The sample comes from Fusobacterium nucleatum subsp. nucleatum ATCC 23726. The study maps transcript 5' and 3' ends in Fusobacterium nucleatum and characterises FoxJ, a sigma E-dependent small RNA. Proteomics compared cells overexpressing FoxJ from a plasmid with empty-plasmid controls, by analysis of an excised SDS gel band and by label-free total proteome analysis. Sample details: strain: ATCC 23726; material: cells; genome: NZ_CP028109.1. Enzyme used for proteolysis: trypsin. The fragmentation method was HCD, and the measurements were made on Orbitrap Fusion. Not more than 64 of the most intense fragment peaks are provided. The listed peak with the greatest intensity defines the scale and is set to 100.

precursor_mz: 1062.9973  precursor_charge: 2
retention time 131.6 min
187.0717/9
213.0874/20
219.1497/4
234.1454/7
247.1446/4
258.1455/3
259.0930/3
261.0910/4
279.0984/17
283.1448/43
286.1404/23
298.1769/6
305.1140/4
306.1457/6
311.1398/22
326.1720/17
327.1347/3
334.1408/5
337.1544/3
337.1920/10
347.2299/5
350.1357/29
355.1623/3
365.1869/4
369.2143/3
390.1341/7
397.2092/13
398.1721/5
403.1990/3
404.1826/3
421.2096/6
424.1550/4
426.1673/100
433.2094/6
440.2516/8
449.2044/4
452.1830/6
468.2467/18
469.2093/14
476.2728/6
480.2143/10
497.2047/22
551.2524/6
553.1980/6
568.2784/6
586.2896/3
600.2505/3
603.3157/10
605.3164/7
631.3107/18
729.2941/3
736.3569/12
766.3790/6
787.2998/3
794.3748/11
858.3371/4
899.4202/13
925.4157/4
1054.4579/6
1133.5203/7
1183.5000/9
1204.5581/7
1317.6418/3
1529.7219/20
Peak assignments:
187.07 → internal DA
213.09 → internal PD
234.15 → y2
259.09 → internal EE
261.09 → internal ME
279.10 → internal YD
283.14 → a2
286.14 → internal DAV
306.15 → internal AAY
311.14 → b2
326.17 → internal PDI
327.13 → internal YY
347.23 → y3
350.14 → internal YDA
390.13 → internal MEE
397.21 → internal PDIA
398.17 → a3
424.16 → internal YME
426.17 → b3
449.20 → internal YDAV
468.25 → internal PDIAA
469.21 → a4
476.27 → y4
497.20 → b4
553.20 → internal YMEE
605.32 → y5
631.31 → internal PDIAAY
736.36 → y6
899.42 → y7
1133.52 → y9
1204.56 → y10
1317.64 → y11
1529.72 → y13
Leading candidate: FYDAVPDIAAYYMEEISK
Certainty: 0.99
Molecular formula: C99H141N19O31S
Monoisotopic mass: 2123.9762 Da
Mass error: +1.8 ppm
Matched intensity: 75%
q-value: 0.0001
From protein: Pyruvate synthase (nifJ, D5RDA3)
Measured neutral mass: 2123.980 Da